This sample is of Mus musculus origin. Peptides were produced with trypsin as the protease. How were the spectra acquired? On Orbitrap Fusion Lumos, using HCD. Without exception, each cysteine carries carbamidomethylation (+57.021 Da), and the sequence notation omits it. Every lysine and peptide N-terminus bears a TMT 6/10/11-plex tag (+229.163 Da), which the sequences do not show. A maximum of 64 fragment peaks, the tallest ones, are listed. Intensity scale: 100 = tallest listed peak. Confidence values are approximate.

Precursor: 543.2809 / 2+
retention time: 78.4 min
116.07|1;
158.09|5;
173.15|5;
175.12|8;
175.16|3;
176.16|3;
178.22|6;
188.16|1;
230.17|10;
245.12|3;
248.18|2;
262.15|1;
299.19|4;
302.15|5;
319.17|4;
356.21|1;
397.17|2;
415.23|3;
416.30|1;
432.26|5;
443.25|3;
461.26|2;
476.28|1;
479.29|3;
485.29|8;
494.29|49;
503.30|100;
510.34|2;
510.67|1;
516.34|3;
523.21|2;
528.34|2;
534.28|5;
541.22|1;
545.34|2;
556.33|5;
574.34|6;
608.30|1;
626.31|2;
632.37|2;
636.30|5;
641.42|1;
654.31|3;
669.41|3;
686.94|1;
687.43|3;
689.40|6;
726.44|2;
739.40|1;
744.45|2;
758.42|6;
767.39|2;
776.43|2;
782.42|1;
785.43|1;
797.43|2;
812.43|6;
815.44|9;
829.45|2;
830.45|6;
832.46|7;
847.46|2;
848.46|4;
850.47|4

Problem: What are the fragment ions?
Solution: {"y1-17": 158.09, "y1": 175.12, "whole tag": 230.17, "y2-17": 245.12, "y2": 262.15, "y3-17": 302.15, "y3": 319.17, "b2-98": 356.21, "b1": 397.17, "y4-17": 415.23, "y4": 432.26, "b3-98": 443.25, "p-98^2": 494.29, "b3-18": 523.21, "p-18^2": 534.28, "b3": 541.22, "y5": 545.34, "b4-98": 556.33, "a4": 626.31, "y6": 632.37, "b4-18": 636.30, "b4": 654.31, "b5-98": 669.41, "y7": 689.40, "b6-98": 726.44, "a5": 739.40, "b5": 767.39}

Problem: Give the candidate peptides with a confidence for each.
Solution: S[Phospho]GSIIGSR [very strong, 99%]

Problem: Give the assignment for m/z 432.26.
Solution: m/z 432.26 is y4: the last 4 residues (IGSR), charge 1+.

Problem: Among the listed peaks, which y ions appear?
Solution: y1, y2, y3, y4, y5, y6 and y7.

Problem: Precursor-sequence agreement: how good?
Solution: The calculated m/z equals 543.2813; accordingly, the error equals -0.8 ppm.

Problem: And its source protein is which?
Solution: Serine/arginine-rich splicing factor 7 (Srsf7, Q8BL97), residues 210 to 217.